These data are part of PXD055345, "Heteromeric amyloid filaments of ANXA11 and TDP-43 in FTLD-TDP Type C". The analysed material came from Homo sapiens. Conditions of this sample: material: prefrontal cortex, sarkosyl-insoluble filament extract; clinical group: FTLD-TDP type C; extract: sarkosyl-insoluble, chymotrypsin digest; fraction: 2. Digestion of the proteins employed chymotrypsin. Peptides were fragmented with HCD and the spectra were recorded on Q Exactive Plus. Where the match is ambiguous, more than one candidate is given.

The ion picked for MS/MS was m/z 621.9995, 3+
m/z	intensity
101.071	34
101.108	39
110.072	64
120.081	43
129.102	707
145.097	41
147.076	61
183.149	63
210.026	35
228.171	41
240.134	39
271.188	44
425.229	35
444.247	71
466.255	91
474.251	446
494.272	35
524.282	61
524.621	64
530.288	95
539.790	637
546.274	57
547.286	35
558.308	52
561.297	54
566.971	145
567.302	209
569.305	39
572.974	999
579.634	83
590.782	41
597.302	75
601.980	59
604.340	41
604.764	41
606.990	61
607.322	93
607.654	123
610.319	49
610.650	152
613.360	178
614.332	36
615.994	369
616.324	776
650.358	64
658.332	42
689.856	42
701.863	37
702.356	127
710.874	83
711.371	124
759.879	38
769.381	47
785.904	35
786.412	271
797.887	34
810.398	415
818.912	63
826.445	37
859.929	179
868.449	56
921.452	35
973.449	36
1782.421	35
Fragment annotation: 616.324 -> p-NH3+++, 539.790 -> y9++, 810.398 -> y14-NH3++, 615.994 -> p-H2O+++, 786.412 -> b7, 859.929 -> y15-NH3++, 702.356 -> y12-NH3++, 711.371 -> y12++ 13C, 710.874 -> y12++, 597.302 -> y10++, 444.247 -> b4, 650.358 -> y5, 818.912 -> y14++, 546.274 -> y14+++, 868.449 -> y15++, 769.381 -> b7-NH3, 120.081 -> Imm-F, 658.332 -> b12++, 228.171 -> b2, 101.108 -> a1, 759.879 -> y13-NH3++, 701.863 -> y12-H2O++, 101.071 -> Imm-Q
Leading candidate: KVTDARDGQSRTVRQF
Reliability: very likely, 90%
Runners-up: none close
Mods: none
Precursor mass error: +3.0 ppm
Intensity explained: 44%
Bonds covered: 7 of 15
Precursor neutral mass: 1862.977 Da
Residues the ladder does not order: T3-D4, A5-R6, G8-R11, V13-F16